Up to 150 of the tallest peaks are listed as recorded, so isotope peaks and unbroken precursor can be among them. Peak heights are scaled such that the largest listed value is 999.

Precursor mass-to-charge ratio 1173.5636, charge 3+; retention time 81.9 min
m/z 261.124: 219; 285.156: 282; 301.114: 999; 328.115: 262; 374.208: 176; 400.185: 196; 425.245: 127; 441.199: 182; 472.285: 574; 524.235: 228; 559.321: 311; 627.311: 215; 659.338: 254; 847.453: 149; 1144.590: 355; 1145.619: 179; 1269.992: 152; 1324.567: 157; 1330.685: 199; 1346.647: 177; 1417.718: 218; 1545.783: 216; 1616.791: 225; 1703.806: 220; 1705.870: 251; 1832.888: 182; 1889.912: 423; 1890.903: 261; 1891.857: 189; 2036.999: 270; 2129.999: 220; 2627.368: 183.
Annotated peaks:
mz,ion
472.285,y(4)
559.321,y(5)
1144.590,y(10)
1330.685,y(12)
1417.718,y(13)
1545.783,y(15)
1616.791,y(16)
1832.888,y(18)
1889.912,y(19)
2036.999,y(20)
301.114,b(3)
400.185,b(4)
627.311,b(6)
285.156,int. NAV
328.115,int. PDD
441.199,int. PDDI
1890.903,y(19) 13C
Call: DNAVNLGGSPDDITIFGESAGASSVGFHMLSPLSR (90%)
Theoretical neutral mass: 3517.6784 Da
Precursor error: -2.7 ppm
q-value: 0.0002
Protein: Carboxylesterase type B domain-containing protein (RRG08_013216, A0AAE1AHI2)
Protein's organism: Elysia crispata
Precursor neutral mass: 3517.669 Da

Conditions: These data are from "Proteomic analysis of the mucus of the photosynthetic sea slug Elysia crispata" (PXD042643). The biological material was derived from Elysia crispata. Proteolytic enzyme: trypsin. Measured on Q Exactive (HCD).